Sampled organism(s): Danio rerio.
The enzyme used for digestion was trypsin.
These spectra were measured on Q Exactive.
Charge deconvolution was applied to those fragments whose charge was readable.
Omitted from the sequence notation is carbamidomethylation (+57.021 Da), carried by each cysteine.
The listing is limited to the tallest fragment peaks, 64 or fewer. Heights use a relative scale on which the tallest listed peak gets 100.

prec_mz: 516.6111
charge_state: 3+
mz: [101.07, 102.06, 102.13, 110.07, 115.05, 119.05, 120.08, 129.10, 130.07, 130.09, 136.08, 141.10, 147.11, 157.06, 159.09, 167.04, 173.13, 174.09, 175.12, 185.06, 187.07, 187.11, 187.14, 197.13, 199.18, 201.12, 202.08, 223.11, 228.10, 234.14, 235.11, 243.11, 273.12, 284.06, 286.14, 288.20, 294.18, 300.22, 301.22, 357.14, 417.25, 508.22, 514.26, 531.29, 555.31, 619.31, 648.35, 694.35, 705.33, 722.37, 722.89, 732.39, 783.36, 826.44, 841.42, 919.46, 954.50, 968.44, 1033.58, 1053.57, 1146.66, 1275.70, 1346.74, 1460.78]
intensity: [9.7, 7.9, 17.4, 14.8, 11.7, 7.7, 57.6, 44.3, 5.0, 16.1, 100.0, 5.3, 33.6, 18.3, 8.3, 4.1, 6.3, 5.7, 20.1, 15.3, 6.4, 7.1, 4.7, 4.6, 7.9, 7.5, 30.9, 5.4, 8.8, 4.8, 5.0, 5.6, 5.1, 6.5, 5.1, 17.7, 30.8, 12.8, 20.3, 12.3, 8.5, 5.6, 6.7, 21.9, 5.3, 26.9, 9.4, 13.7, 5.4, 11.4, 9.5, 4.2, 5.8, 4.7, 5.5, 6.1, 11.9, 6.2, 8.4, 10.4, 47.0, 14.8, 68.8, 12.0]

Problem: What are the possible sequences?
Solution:
1. SNAEIREINQVFK: 99%

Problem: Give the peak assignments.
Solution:
147.11,y1
294.18,y2
197.13,y3^2
1033.58,y8
1146.66,y9
1275.70,y10
1346.74,y11
1460.78,y12
202.08,b2
273.12,b3
514.26,b9^2
129.10,y1-H2O
130.09,y1-NH3
185.06,b2-NH3
783.36,b7-NH3
619.31,b11-NH3^2
174.09,a2
243.11,int NQ
101.07,imm(Q)
102.06,imm(E)
120.08,imm(F)

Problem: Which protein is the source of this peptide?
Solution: Annexin (anxa11a, B8A4V2), residues 324 to 336.

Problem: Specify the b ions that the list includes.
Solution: b2, b3 and b9.